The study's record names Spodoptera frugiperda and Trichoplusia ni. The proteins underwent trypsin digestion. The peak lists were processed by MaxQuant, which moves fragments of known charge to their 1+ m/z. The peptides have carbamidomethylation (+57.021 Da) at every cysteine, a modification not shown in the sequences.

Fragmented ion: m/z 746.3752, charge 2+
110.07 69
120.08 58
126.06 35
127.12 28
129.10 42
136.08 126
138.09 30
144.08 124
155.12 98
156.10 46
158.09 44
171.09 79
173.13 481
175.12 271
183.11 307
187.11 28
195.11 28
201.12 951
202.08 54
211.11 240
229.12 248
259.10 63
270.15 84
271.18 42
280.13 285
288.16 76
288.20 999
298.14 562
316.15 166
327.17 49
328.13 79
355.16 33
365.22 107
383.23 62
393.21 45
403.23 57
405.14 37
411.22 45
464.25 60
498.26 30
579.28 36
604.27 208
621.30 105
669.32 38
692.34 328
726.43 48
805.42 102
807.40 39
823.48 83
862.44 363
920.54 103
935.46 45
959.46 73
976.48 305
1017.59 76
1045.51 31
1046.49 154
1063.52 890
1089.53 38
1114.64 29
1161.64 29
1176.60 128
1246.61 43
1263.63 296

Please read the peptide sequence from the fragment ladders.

Precursor: m/z 746.3752; charge: 2+; neutral mass: 1490.736 Da.

From the C-terminus, the y series, with water plus one proton (19.018) as its origin:
y1 175.12: +156.10 = R
y2 288.20: +113.08 = L/I
y3 403.23: +115.03 = D
y 621.30: +218.07 = a gap that fits A + M(+15.99), or M + S (order open)
y 692.34: +71.04 = A
y 805.42: +113.08 = L/I
y 862.44: +57.02 = G
y 976.48: +114.04 = N
y 1063.52: +87.04 = S
y 1176.60: +113.08 = L/I
y 1263.63: +87.03 = S
Beyond the last y ion, up to the whole peptide (MH+): 228.11 = a gap that fits D + L/I, or E + V, or M + P (order open)

b series, N-terminal residue first, counted from a proton (1.007):
b2 229.12: +228.11 = a gap that fits D + L/I, or E + V, or M + P (order open)
b3 316.15: +87.03 = S

Sequence with mass gaps: [228.11 Da]SLSNGLA[218.07 Da]DLR. Each L may be isoleucine.

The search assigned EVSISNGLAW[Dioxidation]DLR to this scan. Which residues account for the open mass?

- EV: calculated 228.111, observed 228.11
- W[Dioxidation]: calculated 218.069, observed 218.07
The peptide's calculated mass is 1490.737 Da.

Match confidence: fairly confident
Assigned peaks: y1-NH3 at 158.09, y1 at 175.12, internal VS at 187.11, a2 at 201.12, internal SN at 202.08, b2-H2O at 211.11, b2 at 229.12, internal SNG at 259.10, y2-NH3 at 271.18, a3 at 288.16, y2 at 288.20, b3-H2O at 298.14, b3 at 316.15, y3 at 403.23, internal AW[Dioxidation]D at 405.14, b4-H2O at 411.22, b5-H2O at 498.26, y4-NH3 at 604.27, y4 at 621.30, b7-H2O at 669.32, y5 at 692.34, y6 at 805.42, y7 at 862.44, y8-NH3 at 959.46, y8 at 976.48, y9-H2O at 1045.51, y9-NH3 at 1046.49, y9 at 1063.52, y10 at 1176.60, y11-NH3 at 1246.61, y11 at 1263.63